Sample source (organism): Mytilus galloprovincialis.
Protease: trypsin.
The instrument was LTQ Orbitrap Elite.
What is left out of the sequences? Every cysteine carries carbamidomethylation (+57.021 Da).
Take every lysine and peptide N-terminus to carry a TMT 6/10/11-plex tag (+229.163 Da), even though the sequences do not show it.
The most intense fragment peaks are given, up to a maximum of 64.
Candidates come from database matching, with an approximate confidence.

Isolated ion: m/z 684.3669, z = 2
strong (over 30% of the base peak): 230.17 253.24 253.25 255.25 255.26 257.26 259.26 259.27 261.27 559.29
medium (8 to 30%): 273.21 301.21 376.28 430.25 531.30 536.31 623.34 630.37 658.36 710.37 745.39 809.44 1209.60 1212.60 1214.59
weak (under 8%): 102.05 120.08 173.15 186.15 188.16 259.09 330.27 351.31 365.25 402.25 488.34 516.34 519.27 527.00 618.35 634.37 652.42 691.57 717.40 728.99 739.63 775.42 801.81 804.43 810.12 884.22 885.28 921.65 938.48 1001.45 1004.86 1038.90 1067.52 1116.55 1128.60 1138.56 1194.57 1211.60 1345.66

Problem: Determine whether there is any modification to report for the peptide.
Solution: No.

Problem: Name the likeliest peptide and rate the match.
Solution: {"AEEVSSCK": "very high"}

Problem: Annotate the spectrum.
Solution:
102.05 E immonium
230.17 tag ion
273.21 a(1)
301.21 b(1)
376.28 y(1)
402.25 a(2)
430.25 b(2)
519.27 y(2)-17
531.30 a(3)
536.31 y(2)
559.29 b(3)
623.34 y(3)
630.37 a(4)
658.36 b(4)
710.37 y(4)
717.40 a(5)
745.39 b(5)
809.44 y(5)
938.48 y(6)
1067.52 y(7)

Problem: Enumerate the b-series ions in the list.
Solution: b1, b2, b3, b4 and b5.

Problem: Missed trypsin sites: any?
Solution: No site was missed.